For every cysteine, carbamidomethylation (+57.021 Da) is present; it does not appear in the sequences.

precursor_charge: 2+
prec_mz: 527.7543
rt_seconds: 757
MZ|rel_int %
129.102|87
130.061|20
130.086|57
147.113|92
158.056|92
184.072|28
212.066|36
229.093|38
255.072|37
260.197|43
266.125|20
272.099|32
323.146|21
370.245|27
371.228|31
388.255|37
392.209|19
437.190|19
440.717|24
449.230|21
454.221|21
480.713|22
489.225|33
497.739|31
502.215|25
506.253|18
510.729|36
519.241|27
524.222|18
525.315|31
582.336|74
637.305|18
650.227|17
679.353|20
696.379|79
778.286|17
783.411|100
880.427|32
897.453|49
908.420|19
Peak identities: 147.113: y1 | 260.197: y2 | 388.255: y3 | 525.315: y4 | 582.336: y5 | 696.379: y6 | 783.411: y7 | 392.209: y7^2 | 897.453: y8 | 449.230: y8^2 | 158.056: b1 | 272.099: b2 | 129.102: y1-18 | 130.086: y1-17 | 370.245: y3-18 | 371.228: y3-17 | 679.353: y6-17 | 880.427: y8-17 | 440.717: y8-17^2 | 255.072: b2-17 | 650.227: b6-17 | 778.286: b7-17 | 130.061: a1 | 519.241: precursor-17^2 | 266.125: int. HQ | 323.146: int. GHQ | 437.190: int. NGHQ
Proposed sequence: [Carbamyl]-NNSNGHQLK
Conf.: 90%
PTMs: carbamylation on the N-terminus
Chemical formula: C41H67N17O16
Calculated monoisotopic mass: 1053.4952 Da
Mass error: -1.1 ppm
Matched intensity: 77%
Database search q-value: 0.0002
Observed mass: 1053.494 Da

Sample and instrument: Proteins were cut into peptides with trypsin. MS2 spectra: HCD, acquired on Orbitrap Exploris 480.